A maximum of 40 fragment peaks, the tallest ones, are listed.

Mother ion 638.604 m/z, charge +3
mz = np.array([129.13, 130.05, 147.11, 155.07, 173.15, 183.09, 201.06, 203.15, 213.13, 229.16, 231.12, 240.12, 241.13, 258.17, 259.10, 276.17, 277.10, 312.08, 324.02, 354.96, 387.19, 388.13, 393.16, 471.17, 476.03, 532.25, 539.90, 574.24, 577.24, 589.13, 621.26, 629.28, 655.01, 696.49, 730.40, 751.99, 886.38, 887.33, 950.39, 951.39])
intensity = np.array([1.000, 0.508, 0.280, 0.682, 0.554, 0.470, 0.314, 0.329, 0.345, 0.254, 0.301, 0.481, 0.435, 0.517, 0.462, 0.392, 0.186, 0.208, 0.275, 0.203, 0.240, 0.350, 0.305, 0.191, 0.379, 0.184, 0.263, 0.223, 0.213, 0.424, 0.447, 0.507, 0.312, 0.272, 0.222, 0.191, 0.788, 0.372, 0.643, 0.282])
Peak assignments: 147.11: y1 +K, 276.17: y2 +E, 203.15: y3(2+) +E, 577.24: y5 +TA, 950.39: y8 +PEM[Oxidation], 539.90: y9(2+) +K, 655.01: y11(2+) +TE, 201.06: b2 +EA, 129.13: y1-H2O, 387.19: y3-H2O, 183.09: b2-H2O, 312.08: b3-H2O, 173.15: a2, 476.03: y4 or y8(2+), 951.39: y8 13C
Putative IDs:
* EAEEM[Oxidation]TEKPEM[Oxidation]TAEEK, near certain, 99%
Modifications: oxidation on M5 and oxidation on M11
Molecular formula: C76H124N18O35S2
Calculated mass: 1912.7918 Da
Explained intensity: 39%
Protein: Cilia- and flagella-associated protein 36 (Cfap36, Q4V8E4)
Taxon: Rattus norvegicus
Precursor neutral mass: 1912.790 Da
Order not shown by the fragments: E1-A2, E3-M5, T6-E7, P9-M11, T12-A13

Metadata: Sample from Rattus norvegicus. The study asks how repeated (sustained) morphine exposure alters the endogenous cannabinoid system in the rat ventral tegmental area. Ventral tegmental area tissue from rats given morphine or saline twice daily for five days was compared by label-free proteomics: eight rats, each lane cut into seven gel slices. Ventral tegmental area tissue was lysed in RIPA buffer; 100 µg protein was run on SDS-PAGE, each lane cut into 7 slices, in-gel trypsin digested and C18 desalted. NanoLC-ESI-MS/MS in positive mode on an Orbitrap Fusion Lumos; label-free quantification in Progenesis QI. Recorded for this sample: strain: Sprague Dawley; material: ventral tegmental area tissue; extract: RIPA lysate, SDS-PAGE in-gel trypsin digest. The peptides were measured on Orbitrap Fusion Lumos. Fragment masses are of low resolution, good to about 0.5 m/z.